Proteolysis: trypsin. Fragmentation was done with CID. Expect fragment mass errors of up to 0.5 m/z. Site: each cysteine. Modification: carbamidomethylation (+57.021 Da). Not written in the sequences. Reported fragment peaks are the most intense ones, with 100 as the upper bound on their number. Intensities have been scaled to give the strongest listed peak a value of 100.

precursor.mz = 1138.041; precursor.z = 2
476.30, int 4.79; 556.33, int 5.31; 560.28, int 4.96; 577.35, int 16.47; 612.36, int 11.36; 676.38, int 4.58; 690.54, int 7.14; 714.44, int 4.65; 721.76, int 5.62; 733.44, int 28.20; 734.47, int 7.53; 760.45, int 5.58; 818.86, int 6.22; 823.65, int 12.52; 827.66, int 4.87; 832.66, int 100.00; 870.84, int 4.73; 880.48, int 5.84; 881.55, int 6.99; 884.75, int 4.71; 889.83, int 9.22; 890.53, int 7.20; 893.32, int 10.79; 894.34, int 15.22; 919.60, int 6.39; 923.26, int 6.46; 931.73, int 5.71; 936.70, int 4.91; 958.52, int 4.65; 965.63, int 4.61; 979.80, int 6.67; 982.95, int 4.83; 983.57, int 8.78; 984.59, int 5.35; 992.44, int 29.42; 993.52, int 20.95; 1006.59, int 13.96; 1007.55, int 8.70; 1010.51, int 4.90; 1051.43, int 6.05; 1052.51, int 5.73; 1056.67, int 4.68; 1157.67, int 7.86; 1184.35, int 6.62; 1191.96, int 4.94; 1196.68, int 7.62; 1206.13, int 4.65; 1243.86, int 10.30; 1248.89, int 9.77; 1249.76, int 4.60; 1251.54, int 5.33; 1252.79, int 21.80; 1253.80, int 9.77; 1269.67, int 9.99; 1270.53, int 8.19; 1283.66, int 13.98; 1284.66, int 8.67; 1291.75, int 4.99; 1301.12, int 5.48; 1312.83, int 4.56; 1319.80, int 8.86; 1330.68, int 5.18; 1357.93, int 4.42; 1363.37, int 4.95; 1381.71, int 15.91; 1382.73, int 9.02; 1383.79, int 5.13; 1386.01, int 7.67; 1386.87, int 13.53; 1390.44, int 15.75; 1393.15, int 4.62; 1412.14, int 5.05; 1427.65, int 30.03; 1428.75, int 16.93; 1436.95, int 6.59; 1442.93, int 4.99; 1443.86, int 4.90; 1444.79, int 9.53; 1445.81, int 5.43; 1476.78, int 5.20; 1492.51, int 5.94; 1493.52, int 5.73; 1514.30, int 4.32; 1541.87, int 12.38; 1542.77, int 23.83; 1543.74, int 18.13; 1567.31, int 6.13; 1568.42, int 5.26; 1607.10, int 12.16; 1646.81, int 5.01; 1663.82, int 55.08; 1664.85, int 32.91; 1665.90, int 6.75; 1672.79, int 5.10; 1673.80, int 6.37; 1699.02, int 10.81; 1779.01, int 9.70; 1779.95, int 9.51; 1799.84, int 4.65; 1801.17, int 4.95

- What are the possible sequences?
  FYWDPGQELFCVGVTGTNGK - 90%

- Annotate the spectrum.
  - 476.30: y5
- 577.35: y6 +T
- 676.38: y7 +V
- 733.44: y8 +G
- 992.44: y10 +CV
- 1252.79: y12 +LF
- 1381.71: y13 +E
- 1663.82: y16 +PGQ
- 1779.01: y17 +D
- 612.36: b4
- 894.34: b7 +PGQ
- 1283.66: b10 +ELF
- 1542.77: b12 +CV
- 1699.02: b14 +GV
- 1799.84: b15 +T
- 560.28: y6-NH3
- 1646.81: y16-NH3
- 823.65: y16-H2O²⁺
- 1006.59: b8-NH3
- 832.66: y9 or y16²⁺
- 734.47: y8 M+1
- 993.52: y10 M+1
- 1007.55: b8-NH3 M+1
- 1253.80: y12 M+1
- 1284.66: b10 M+1
- 1382.73: y13 M+1
- 1543.74: b12 M+1
- 1664.85: y16 M+1
- 1779.95: y17 M+1

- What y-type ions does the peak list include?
  y5, y6, y7, y8, y10, y12, y13, y16 and y17.

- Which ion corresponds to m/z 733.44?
  The ion at m/z 733.44 is y8, corresponding to the last 8 residues (GVTGTNGK), charge 1+.